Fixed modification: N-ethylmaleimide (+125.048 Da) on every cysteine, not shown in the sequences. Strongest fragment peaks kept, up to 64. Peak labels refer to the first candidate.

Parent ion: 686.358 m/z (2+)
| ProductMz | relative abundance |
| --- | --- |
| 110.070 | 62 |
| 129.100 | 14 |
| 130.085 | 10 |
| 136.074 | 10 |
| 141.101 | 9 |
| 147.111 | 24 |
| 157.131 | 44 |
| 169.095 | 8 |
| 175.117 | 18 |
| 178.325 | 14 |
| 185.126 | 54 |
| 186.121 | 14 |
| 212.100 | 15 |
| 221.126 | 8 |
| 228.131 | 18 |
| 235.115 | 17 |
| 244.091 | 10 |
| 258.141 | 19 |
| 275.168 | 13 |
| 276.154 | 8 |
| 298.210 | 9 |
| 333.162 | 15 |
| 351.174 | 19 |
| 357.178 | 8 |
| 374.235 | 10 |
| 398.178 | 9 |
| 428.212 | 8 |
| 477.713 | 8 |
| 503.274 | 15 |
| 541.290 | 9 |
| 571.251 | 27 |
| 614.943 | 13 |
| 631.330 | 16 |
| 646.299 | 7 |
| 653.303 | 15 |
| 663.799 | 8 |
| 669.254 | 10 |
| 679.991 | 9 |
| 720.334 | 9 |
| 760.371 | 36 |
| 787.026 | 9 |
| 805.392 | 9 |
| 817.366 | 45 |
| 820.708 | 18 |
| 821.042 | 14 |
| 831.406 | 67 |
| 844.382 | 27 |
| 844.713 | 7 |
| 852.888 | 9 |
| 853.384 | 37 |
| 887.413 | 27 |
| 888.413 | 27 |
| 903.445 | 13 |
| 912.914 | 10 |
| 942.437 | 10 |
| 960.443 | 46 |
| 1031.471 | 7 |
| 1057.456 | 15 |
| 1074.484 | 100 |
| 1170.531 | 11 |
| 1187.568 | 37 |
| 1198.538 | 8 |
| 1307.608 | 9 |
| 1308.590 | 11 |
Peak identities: 147.11 -> y(1) +K; 275.17 -> y(2) +Q; 374.24 -> y(3) +V; 503.27 -> y(4) +E; 631.33 -> y(5) +Q; 760.37 -> y(6) +E; 831.41 -> y(7) +A; 960.44 -> y(8) +E; 1074.48 -> y(9) +N; 1187.57 -> y(10) +L; 185.13 -> b(2) +AL; 298.21 -> b(3) +L; 541.29 -> b(5) +NE; 129.10 -> y(1)-H2O; 130.09 -> y(1)-NH3; 258.14 -> y(2)-NH3; 942.44 -> y(8)-H2O; 1057.46 -> y(9)-NH3; 157.13 -> a(2)
Likeliest peptide: ALLNEAEQEVQK
Confidence: 99%
PTMs: none
Theoretical neutral mass: 1370.7042 Da
Matched intensity: 45%
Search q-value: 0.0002
From protein: NADH dehydrogenase [ubiquinone] 1 beta subcomplex subunit 9 (FGENESH: predicted gene_12.222, A0A061ATK7)
Precursor neutral mass: 1370.701 Da
Termini: one end was not made by the enzyme
Stretches of unproven order: A1-L2

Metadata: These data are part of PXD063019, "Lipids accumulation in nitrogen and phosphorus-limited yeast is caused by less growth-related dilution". Species listed for the study: Yarrowia lipolytica and Rhodotorula toruloides. Sample details: strain: IFO0880; material: cells; method: label-free data-dependent acquisition, Orbitrap Fusion Lumos. Protease: trypsin. How were the ions fragmented? By HCD.